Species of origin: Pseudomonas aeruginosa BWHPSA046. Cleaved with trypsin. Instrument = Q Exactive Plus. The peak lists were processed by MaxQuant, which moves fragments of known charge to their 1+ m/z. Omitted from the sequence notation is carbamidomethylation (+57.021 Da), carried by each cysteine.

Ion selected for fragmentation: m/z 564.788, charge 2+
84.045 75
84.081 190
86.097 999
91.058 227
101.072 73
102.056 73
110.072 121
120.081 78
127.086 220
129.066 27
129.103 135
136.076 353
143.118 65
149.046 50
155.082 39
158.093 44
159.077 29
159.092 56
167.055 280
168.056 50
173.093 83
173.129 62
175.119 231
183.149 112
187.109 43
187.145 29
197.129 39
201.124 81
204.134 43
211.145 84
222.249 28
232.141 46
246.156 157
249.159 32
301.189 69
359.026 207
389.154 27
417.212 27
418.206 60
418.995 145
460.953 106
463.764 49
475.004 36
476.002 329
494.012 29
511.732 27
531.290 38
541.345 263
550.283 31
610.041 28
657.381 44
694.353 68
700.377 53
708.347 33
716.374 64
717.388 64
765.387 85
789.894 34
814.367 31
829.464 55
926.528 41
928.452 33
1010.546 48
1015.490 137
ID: ISYAYLGDAR, very strong, 99%
Modifications: none; Calculated mass: 1127.5611 Da; Intensity explained: 36%; Precursor neutral mass: 1127.561 Da; Peptide ends: one end was not made by the enzyme
What each peak is: 86.097 -> imm L/I, 136.076 -> imm Y, 158.093 -> y1-NH3+, 173.129 -> a2+, 175.119 -> y1+, 201.124 -> b2+, 246.156 -> y2+, 417.212 -> b4-H2O+, 418.206 -> y4+, 531.290 -> y5+, 694.353 -> y6+, 765.387 -> y7+, 928.452 -> y8+, 1015.490 -> y9+